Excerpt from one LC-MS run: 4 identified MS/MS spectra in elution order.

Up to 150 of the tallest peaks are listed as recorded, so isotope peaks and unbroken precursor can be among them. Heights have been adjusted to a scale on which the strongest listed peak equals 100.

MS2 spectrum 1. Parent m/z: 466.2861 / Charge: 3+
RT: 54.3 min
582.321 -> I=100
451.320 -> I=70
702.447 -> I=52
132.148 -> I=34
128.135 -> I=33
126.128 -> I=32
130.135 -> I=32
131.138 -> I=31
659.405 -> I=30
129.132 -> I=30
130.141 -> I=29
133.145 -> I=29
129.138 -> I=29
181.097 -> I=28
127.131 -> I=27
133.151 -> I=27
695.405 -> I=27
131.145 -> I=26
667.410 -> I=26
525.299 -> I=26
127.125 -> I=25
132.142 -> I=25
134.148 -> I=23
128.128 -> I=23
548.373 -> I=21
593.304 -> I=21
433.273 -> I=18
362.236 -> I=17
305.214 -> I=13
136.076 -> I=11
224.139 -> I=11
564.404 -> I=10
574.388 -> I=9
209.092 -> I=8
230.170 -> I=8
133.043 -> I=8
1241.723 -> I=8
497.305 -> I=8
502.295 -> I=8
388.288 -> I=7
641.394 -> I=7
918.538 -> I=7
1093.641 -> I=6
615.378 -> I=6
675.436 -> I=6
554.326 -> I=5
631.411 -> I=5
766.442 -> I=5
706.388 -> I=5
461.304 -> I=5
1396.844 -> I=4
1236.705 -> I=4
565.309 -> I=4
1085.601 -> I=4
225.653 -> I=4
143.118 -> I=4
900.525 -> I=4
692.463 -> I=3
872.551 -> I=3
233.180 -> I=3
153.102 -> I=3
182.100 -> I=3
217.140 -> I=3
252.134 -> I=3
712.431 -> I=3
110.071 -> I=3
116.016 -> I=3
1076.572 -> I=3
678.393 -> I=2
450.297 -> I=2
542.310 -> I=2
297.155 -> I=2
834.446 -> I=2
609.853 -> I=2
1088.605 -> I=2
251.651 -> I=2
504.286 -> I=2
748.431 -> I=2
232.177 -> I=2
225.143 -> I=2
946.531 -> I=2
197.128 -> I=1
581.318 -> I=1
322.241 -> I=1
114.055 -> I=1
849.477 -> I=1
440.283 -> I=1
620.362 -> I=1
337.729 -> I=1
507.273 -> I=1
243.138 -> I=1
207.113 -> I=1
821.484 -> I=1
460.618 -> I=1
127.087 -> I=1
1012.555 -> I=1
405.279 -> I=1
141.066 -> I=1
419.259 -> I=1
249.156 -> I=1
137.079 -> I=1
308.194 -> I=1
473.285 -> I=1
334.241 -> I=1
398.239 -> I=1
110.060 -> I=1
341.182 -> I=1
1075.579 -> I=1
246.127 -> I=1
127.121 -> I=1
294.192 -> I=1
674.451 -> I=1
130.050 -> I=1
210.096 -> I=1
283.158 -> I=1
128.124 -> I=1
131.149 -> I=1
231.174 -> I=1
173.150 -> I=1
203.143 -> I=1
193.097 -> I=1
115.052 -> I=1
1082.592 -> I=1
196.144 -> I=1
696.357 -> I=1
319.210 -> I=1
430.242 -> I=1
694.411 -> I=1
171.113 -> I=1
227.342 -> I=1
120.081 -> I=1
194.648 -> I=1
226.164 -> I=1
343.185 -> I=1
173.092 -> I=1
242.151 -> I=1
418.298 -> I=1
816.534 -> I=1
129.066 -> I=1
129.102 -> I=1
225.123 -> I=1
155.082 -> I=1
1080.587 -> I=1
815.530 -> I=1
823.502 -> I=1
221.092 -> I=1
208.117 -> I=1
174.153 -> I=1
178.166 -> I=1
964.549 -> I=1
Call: [+304.2071]-GYGIAT[-18.0106]PK[+304.2071] (prob. 90%)
Mass error: -0.5 ppm | Order taken from the database: none
Assigned peaks:
tag reporter	126.128
internal-AT[-18.0106]-CO	127.087
tag reporter	127.121
tag reporter	127.125
tag reporter	127.131
tag reporter	128.124
tag reporter	128.128
tag reporter	128.135
tag reporter	129.132
tag reporter	129.138
tag reporter	130.135
tag reporter	130.141
tag reporter	131.138
tag reporter	131.145
tag reporter	131.149
tag reporter	132.142
tag reporter	132.148
tag reporter	133.145
tag reporter	133.151
tag reporter	134.148
imm Y	136.076
imm Y isotope	137.079
internal-GI-CO	143.118
internal-T[-18.0106]P-CO	153.102
internal-AT[-18.0106]	155.082
internal-GI	171.113
internal-T[-18.0106]P	181.097
internal-T[-18.0106]P isotope	182.100
internal-YG-CO	193.097
internal-YG	221.092
y1++	226.164
internal-GIA	242.151
internal-AT[-18.0106]P	252.134
intact tag	305.214
a1	334.241
b1	362.236
y1	451.320
a2	497.305
b2	525.299
y2	548.373
a3	554.326
b3	582.321
y3	631.411
a4	667.410
b4	695.405
y4	702.447
b5-H2O	748.431
b5	766.442
y5	815.530
a6	821.484
b6	849.477
y6	872.551
a7	918.538
b7	946.531
precursor	1396.844

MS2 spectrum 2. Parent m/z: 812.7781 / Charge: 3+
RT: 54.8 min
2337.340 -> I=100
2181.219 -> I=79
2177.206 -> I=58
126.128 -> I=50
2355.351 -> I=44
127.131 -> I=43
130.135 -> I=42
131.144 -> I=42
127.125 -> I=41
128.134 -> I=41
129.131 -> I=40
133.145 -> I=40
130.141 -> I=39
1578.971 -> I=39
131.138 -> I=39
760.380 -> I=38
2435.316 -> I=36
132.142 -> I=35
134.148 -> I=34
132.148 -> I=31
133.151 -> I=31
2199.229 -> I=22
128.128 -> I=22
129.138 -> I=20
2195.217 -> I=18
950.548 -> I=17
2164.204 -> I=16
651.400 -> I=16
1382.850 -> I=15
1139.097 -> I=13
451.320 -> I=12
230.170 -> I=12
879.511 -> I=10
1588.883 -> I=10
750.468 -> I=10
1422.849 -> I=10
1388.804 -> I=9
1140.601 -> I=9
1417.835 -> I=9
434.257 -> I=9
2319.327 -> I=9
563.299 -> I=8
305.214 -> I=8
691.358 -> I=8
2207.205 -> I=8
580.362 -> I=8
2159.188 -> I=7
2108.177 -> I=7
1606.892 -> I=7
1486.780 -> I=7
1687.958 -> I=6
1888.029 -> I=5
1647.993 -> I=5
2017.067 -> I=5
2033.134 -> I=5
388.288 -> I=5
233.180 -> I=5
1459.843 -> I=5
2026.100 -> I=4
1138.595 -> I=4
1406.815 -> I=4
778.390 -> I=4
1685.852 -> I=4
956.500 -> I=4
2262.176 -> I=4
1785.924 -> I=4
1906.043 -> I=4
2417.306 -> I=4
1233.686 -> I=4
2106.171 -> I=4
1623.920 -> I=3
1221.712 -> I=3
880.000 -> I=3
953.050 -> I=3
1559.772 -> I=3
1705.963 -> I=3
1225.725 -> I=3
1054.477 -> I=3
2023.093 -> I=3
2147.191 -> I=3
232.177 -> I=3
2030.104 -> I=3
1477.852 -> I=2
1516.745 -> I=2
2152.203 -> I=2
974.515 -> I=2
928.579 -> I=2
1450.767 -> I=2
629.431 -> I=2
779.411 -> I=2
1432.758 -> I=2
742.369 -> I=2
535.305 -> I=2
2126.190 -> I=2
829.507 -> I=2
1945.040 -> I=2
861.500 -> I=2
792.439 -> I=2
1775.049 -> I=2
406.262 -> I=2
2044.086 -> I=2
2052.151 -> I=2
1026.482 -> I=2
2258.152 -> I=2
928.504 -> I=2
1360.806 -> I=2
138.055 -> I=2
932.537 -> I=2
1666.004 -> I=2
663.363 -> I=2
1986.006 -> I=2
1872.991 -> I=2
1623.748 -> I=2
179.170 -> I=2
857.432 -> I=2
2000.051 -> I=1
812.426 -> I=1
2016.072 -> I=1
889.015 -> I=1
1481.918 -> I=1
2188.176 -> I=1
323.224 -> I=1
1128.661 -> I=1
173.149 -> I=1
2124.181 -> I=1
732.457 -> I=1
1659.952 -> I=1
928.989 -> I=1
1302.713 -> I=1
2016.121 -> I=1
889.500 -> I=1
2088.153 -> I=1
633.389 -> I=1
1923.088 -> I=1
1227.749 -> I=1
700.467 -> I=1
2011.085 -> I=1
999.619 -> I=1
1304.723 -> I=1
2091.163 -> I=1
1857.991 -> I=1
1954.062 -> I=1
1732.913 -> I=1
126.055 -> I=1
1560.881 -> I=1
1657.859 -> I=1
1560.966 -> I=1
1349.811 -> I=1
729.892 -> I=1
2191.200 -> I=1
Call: [+304.2071]-EEQS[+79.9663]PVK[+304.2071]AEVAEK[+304.2071] (prob. 95%)
Mass error: -0.2 ppm | From protein: Microtubule-associated protein 1B (Map1b, P15205) | Protein positions: 611-623 | Taxon: Rattus norvegicus | Order taken from the database: none
Assigned peaks:
tag reporter	126.128
tag reporter	127.125
tag reporter	127.131
tag reporter	128.128
tag reporter	128.134
tag reporter	129.131
tag reporter	129.138
tag reporter	130.135
tag reporter	130.141
tag reporter	131.138
tag reporter	131.144
tag reporter	132.142
tag reporter	132.148
tag reporter	133.145
tag reporter	133.151
tag reporter	134.148
intact tag	305.214
a1	406.262
b1	434.257
y1	451.320
a2	535.305
b2	563.299
y2	580.362
internal-PVK[+304.2071]	629.431
y3-H2O	633.389
y3	651.400
a3	663.363
b3	691.358
internal-PVK[+304.2071]A	700.467
y4-H2O	732.457
y4	750.468
b4-H3PO4	760.380
b8++	779.411
internal-PVK[+304.2071]AE	829.507
b5-H3PO4	857.432
y5-H2O	861.500
y5	879.511
b11-H3PO4++	880.000
y11-H2O++	928.504
internal-PVK[+304.2071]AEV	928.579
b11++	928.989
y6-H2O	932.537
y6	950.548
y12-H3PO4++	953.050
b6-H3PO4	956.500
a6	1026.482
b6	1054.477
y7	1382.850
b7-H3PO4	1388.804
b8-H3PO4	1459.843
y8	1481.918
b7	1486.780
y9-H2O	1560.966
y9	1578.971
b9-H3PO4	1588.883
y10-H3PO4	1647.993
b10-H3PO4	1687.958
b10	1785.924
b12-H3PO4	1888.029
b12	1986.006

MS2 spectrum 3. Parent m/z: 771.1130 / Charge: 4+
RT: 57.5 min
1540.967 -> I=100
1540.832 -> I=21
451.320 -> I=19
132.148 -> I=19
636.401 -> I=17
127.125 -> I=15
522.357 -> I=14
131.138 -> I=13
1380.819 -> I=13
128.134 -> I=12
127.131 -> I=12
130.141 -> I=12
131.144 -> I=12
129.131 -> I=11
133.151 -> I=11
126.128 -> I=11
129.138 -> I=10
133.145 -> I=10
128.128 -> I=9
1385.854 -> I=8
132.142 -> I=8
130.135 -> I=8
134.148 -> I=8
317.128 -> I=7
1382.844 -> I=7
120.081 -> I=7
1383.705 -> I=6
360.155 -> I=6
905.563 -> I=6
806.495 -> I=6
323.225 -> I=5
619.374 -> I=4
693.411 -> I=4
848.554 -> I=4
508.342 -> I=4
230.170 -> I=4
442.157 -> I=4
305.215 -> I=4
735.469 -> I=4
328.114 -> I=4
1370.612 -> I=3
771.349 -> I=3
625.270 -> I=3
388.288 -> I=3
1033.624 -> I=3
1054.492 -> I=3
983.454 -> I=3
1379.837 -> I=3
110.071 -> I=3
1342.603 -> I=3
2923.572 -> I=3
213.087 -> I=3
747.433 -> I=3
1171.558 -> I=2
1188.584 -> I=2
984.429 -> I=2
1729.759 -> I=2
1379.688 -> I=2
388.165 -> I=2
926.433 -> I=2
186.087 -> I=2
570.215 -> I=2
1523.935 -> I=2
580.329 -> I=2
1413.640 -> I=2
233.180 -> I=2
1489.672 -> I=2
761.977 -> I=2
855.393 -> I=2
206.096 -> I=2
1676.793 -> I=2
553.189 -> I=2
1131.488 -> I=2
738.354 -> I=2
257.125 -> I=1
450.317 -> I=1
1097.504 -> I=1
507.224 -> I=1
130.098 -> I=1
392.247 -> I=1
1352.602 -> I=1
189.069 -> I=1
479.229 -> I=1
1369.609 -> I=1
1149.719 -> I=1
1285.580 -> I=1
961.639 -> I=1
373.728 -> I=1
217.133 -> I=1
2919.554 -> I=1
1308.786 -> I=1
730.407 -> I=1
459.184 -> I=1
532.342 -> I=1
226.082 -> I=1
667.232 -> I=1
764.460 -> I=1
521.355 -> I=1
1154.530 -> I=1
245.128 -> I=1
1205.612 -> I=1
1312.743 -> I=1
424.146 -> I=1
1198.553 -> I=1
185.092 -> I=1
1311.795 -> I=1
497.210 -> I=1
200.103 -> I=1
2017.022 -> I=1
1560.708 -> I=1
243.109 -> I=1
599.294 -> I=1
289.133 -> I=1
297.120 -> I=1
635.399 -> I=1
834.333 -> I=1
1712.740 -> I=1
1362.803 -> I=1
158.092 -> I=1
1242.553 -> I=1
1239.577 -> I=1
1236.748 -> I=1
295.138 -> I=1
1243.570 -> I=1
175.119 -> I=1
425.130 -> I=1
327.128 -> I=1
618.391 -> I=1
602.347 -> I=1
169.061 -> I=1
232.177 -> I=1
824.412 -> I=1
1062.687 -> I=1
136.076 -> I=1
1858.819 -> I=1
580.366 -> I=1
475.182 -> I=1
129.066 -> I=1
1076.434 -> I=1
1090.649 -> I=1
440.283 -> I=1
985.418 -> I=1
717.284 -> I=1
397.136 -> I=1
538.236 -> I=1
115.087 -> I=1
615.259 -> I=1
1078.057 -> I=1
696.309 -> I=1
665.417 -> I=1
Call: MGQAGSTISNSHAQPFDFPDDNQNAK[+304.2071] (prob. 90%)
Mass error: +0.3 ppm | From protein: Gap junction alpha-1 protein (Gja1, P08050) | Protein positions: 320-345 | Taxon: Rattus norvegicus | Order taken from the database: G5-A13, P15-D17, P19-N22
Assigned peaks:
imm H	110.071
imm F	120.081
tag reporter	126.128
tag reporter	127.125
tag reporter	127.131
tag reporter	128.128
tag reporter	128.134
tag reporter	129.131
tag reporter	129.138
tag reporter	130.135
tag reporter	130.141
tag reporter	131.138
tag reporter	131.144
tag reporter	132.142
tag reporter	132.148
tag reporter	133.145
tag reporter	133.151
tag reporter	134.148
b2	189.069
internal-GQA	257.125
a3	289.133
intact tag	305.215
b3	317.128
internal-PDD	328.114
internal-PFD	360.155
b4	388.165
internal-PDDN	442.157
y1	451.320
internal-DFPD	475.182
internal-PFDF	507.224
y2	522.357
internal-PDDNQ	570.215
b7-H2O	615.259
y3-H2O	618.391
y3-NH3	619.374
y3	636.401
y25++++	738.354
y4-NH3	747.433
y4	764.460
y8-NH3	1188.584
y8	1205.612
b13	1242.553
b14-H2O	1352.602
b14	1370.612
b17-NH3	1712.740
b17	1729.759
b18-H2O	1858.819

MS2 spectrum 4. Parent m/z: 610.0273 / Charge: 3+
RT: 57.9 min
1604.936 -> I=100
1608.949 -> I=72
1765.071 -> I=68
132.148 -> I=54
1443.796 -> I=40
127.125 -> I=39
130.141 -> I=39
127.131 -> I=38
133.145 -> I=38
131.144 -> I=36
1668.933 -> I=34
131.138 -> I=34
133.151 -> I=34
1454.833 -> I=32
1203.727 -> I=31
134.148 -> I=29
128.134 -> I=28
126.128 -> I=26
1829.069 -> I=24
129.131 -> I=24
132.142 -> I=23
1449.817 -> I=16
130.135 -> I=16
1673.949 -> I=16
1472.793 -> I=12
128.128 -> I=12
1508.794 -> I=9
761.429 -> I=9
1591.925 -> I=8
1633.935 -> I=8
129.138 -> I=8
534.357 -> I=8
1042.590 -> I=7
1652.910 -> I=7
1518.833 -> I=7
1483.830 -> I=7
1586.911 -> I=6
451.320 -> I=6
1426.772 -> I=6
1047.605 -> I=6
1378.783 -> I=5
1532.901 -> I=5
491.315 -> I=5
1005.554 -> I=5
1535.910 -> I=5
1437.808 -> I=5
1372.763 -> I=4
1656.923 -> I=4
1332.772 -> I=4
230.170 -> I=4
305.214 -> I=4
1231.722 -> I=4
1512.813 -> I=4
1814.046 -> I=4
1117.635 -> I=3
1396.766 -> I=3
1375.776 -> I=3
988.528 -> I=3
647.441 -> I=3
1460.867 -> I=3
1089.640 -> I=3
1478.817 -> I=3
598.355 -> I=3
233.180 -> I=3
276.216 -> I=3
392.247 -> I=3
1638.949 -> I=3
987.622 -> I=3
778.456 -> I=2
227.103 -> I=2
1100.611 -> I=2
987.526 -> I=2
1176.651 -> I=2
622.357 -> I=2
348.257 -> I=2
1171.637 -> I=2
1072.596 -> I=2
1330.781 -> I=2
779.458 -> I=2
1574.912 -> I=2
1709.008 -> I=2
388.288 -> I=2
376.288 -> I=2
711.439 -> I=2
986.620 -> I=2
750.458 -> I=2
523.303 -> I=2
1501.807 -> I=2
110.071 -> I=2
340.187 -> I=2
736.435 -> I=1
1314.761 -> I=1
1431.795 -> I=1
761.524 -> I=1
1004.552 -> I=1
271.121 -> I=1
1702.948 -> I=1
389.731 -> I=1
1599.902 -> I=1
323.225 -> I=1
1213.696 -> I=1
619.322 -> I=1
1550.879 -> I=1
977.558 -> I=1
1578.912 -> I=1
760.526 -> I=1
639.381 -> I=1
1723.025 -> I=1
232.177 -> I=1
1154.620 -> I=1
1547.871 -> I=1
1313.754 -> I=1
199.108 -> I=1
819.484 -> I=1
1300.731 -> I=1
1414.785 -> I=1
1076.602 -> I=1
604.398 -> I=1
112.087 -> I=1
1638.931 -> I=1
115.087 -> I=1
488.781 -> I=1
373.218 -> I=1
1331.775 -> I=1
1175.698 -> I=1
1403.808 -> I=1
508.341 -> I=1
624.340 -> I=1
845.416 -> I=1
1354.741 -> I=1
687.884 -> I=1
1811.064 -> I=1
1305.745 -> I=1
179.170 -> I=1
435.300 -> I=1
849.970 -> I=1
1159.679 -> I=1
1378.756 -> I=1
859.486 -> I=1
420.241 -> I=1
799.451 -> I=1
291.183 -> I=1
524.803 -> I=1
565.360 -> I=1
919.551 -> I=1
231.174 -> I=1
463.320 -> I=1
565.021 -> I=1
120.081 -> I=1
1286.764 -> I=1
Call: [+304.2071]-SVMRPELIM[+15.9949]K[+304.2071] (prob. 90%)
Mass error: -0.4 ppm | From protein: V-type proton ATPase 16 kDa proteolipid subunit c (Atp6v0c, P63081) | Protein positions: 45-54 | Taxon: Rattus norvegicus | Order taken from the database: P5-E6
Assigned peaks:
imm R-NH3	112.087
tag reporter	126.128
tag reporter	127.125
tag reporter	127.131
tag reporter	128.128
tag reporter	128.134
tag reporter	129.131
tag reporter	129.138
tag reporter	130.135
tag reporter	130.141
tag reporter	131.138
tag reporter	131.144
tag reporter	132.142
tag reporter	132.148
tag reporter	133.145
tag reporter	133.151
tag reporter	134.148
intact tag	305.214
b4++	389.731
b1	392.247
y1	451.320
a2	463.320
b2	491.315
y2-CH4SO	534.357
y2	598.355
b3	622.357
y3-CH4SO	647.441
y3	711.439
a4	750.458
y4-CH4SO	760.526
b4-NH3	761.429
b4	778.456
b4 isotope	779.458
y6-CH4SO	986.620
b6-NH3	987.526
b6	1004.552
a7	1089.640
b7-NH3	1100.611
b7	1117.635
b8-NH3	1213.696
b9-CH4SO	1313.754

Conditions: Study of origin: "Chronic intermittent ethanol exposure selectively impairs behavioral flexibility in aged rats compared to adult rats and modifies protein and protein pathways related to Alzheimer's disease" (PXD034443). The specimen is from Rattus norvegicus. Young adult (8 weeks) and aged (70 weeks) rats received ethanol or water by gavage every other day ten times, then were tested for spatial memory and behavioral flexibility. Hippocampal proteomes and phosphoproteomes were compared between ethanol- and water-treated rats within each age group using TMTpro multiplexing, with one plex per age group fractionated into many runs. Experimental condition: material: hippocampus; time: young adult (8 weeks old at start); tmt mix: ethanol gavage and water gavage rats; fraction: 12. Proteolytic enzyme: trypsin. Measured on Q Exactive HF.